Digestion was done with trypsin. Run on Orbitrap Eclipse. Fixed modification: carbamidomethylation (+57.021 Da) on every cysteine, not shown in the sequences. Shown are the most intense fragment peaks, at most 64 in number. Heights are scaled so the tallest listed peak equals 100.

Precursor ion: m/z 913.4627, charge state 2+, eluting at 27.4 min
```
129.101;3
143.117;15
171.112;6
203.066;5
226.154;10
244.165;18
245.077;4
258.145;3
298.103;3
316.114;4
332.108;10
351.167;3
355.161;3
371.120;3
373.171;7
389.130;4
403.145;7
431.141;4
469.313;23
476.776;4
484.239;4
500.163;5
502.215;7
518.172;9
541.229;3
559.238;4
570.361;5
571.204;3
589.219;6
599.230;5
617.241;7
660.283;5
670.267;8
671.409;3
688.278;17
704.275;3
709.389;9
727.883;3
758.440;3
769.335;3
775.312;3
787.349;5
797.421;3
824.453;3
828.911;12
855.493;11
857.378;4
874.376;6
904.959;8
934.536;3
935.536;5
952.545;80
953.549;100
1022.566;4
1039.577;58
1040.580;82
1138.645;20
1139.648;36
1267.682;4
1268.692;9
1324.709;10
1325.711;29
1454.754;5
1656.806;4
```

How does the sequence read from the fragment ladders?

The precursor is at m/z 913.4627, its charge is 2+, and its neutral mass is 1824.911 Da.

The y ladder begins at 19.018 (water plus a proton) and is read from the C-terminus:
y2 244.165: +225.147 = possibly K + P
y4 469.313: +225.148 = possibly K + P
y5 570.361: +101.048 = T
y6 671.409: +101.048 = T
y7 758.440: +87.031 = S
y8 855.493: +97.053 = P
y9 952.545: +97.052 = P
y10 1039.577: +87.032 = S
y11 1138.645: +99.068 = V
y12 1267.682: +129.037 = E
y13 1324.709: +57.027 = G
From the final y ion to the whole peptide (MH+): 501.21 = an open gap

b series, read from the N-terminus, starting from a proton (1.007):
b2 171.112: +170.105 = possibly A + V, or G + L/I
b3 258.145: +87.033 = S
b4 373.171: +115.026 = D
b5 502.215: +129.044 = E
b6 559.238: +57.023 = G
b7 688.278: +129.040 = E
b8 787.349: +99.071 = V
b9 874.376: +87.027 = S

That gives <gap 170.105>SDEGEVSPPSTT<gap 225.148><gap 225.147>; these steps do not settle the rest.

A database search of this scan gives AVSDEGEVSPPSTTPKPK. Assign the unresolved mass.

AV weighs 170.106, for the gap of 170.105.
PK weighs 225.148, for the gap of 225.148.
PK weighs 225.148, for the gap of 225.147.
Its calculated mass is 1824.911 Da, and the precursor gives 1824.911.

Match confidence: confident
Assigned peaks: y2 = 244.165, y4 = 469.313, y5 = 570.361, y6 = 671.409, y7 = 758.440, y8 = 855.493, y9 = 952.545, y9++ = 476.776, y10 = 1039.577, y11 = 1138.645, y12 = 1267.682, y13 = 1324.709, b2 = 171.112, b3 = 258.145, b4 = 373.171, b5 = 502.215, b6 = 559.238, b7 = 688.278, b8 = 787.349, b9 = 874.376, y1-H2O = 129.101, y2-H2O = 226.154, y9-H2O = 934.536, b4-H2O = 355.161, b6-H2O = 541.229, b7-H2O = 670.267, b8-H2O = 769.335, a2 = 143.117, a7 = 660.283, internal-SD = 203.066, internal-DE = 245.077, internal-EGE-H2O = 298.103, internal-EGE = 316.114, internal-SDE = 332.108, internal-SDEG = 389.130, internal-DEGE = 431.141, internal-PPSTT = 484.239